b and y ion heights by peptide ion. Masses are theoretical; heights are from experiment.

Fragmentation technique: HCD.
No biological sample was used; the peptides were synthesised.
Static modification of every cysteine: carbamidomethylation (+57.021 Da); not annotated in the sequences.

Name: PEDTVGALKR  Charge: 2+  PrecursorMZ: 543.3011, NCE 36
175.119[48] <y1>
227.103[40] <b2>
303.214[4] <y2>
342.130[37] <b3>
443.177[12] <b4>
544.357[70] <y5>
643.425[33] <y6>
744.473[44] <y7>
859.500[100] <y8>
988.542[73] <y9>

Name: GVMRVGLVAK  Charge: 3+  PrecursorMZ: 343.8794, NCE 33
147.113[100] <y1>
157.097[23] <b2>
159.113[6] <y3++>
218.150[65] <y2>
222.623[2] <b4++>
244.166[5] <y5++>
272.157[2] <b5++>
317.218[15] <y3>
371.750[5] <y7++>
430.302[3] <y4>
437.271[42] <y8++>
444.239[36] <b4>
486.805[2] <y9++>
487.324[7] <y5>
586.392[6] <y6>
600.329[8] <b6>
713.413[5] <b7>

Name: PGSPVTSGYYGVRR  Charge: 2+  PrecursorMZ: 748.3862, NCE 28
155.081[16] <b2>
175.119[100] <y1>
242.114[42] <b3>
339.166[13] <b4>
438.235[14] <b5>
479.249[12] <y8++>
539.282[10] <b6>
626.314[11] <b7>
627.833[97] <y11++>
650.373[16] <y5>
671.349[57] <y12++>
699.860[36] <y13++>
870.458[16] <y7>
957.490[15] <y8>
1058.538[28] <y9>
1321.654[30] <b13>